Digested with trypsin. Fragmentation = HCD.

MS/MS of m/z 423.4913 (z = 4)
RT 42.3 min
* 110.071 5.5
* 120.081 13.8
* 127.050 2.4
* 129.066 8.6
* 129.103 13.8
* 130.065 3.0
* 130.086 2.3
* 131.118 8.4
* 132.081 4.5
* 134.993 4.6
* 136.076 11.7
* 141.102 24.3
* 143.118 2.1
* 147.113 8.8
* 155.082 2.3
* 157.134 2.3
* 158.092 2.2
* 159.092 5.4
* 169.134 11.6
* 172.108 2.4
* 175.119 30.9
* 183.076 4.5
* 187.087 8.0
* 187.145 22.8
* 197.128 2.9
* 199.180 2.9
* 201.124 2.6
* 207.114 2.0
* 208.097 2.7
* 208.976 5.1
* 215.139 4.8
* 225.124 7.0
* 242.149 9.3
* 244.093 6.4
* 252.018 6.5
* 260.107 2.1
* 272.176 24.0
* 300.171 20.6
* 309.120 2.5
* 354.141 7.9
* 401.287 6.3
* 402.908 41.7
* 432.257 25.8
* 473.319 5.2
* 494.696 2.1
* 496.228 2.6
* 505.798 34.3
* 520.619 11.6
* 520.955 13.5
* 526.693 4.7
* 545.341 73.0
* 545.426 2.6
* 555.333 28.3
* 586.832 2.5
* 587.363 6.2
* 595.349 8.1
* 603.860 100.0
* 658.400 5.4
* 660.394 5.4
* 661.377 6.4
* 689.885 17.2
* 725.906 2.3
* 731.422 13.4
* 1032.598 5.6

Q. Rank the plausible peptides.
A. IQAGDPVARYFGIKR
Confidence: 99%

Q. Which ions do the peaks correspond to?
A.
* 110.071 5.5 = ?
* 120.081 13.8 = imm F
* 127.050 2.4 = ?
* 129.066 8.6 = int. AG
* 129.103 13.8 = ?
* 130.065 3.0 = ?
* 130.086 2.3 = ?
* 131.118 8.4 = ?
* 132.081 4.5 = ?
* 134.993 4.6 = ?
* 136.076 11.7 = imm Y
* 141.102 24.3 = ?
* 143.118 2.1 = ?
* 147.113 8.8 = ?
* 155.082 2.3 = ?
* 157.134 2.3 = ?
* 158.092 2.2 = y_1-NH3
* 159.092 5.4 = ?
* 169.134 11.6 = int. PV-CO
* 172.108 2.4 = ?
* 175.119 30.9 = y_1
* 183.076 4.5 = ?
* 187.087 8.0 = ?
* 187.145 22.8 = ?
* 197.128 2.9 = int. PV
* 199.180 2.9 = ?
* 201.124 2.6 = ?
* 207.114 2.0 = ?
* 208.097 2.7 = ?
* 208.976 5.1 = ?
* 215.139 4.8 = ?
* 225.124 7.0 = b_2-NH3
* 242.149 9.3 = b_2
* 244.093 6.4 = int. AGD
* 252.018 6.5 = ?
* 260.107 2.1 = ?
* 272.176 24.0 = ?
* 300.171 20.6 = ?
* 309.120 2.5 = ?
* 354.141 7.9 = ?
* 401.287 6.3 = ?
* 402.908 41.7 = y_10 3+
* 432.257 25.8 = ?
* 473.319 5.2 = y_4
* 494.696 2.1 = ?
* 496.228 2.6 = ?
* 505.798 34.3 = y_8 2+
* 520.619 11.6 = ?
* 520.955 13.5 = ?
* 526.693 4.7 = ?
* 545.341 73.0 = ?
* 545.426 2.6 = ?
* 555.333 28.3 = y_9 2+
* 586.832 2.5 = ?
* 587.363 6.2 = ?
* 595.349 8.1 = y_10-NH3 2+
* 603.860 100.0 = y_10 2+
* 658.400 5.4 = ?
* 660.394 5.4 = ?
* 661.377 6.4 = y_11 2+
* 689.885 17.2 = y_12 2+
* 725.906 2.3 = ?
* 731.422 13.4 = ?
* 1032.598 5.6 = ?

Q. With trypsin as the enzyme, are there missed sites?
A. 2, namely after R9 and K14.

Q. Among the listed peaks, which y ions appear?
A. y1, y4, y8, y9, y10, y11 and y12.

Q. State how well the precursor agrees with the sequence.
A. From the calculated m/z, 423.4901, an error of +2.7 ppm follows.

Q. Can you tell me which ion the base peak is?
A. m/z 603.860 is y_10 2+: the last 10 residues (PVARYFGIKR), charge 2+.